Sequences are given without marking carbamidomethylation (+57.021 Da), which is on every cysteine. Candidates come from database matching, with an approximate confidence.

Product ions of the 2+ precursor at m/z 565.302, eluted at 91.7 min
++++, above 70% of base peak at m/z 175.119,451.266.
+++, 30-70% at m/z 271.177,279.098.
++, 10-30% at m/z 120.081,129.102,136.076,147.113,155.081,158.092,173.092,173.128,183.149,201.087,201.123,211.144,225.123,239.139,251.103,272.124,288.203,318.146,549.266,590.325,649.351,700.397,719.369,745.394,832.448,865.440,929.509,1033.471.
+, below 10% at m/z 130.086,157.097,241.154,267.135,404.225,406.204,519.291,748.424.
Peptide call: AEALNQVTQR
Conf.: 99%
Mods: none; Elemental formula: C46H80N16O17; From protein: Protein kinase C delta type (PRKCD, Q05655); Protein's organism: Homo sapiens; Measured neutral mass: 1128.589 Da; Termini: one end was not made by the enzyme
Identified fragments:
* 175.12 = y1
* 404.23 = y3
* 745.39 = y6
* 929.51 = y8
* 201.09 = b2
* 272.12 = b3
* 158.09 = y1-NH3
* 173.09 = a2

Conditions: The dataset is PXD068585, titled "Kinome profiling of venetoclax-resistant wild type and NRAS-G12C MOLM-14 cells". The sample is from Homo sapiens. Recorded for this sample: strain: MOLM-14; material: cells; genotype: NRAS G12C; extract: multiplexed kinase inhibitor bead enrichment. Proteolytic enzyme: trypsin. Run on Q Exactive HF, fragmented with HCD.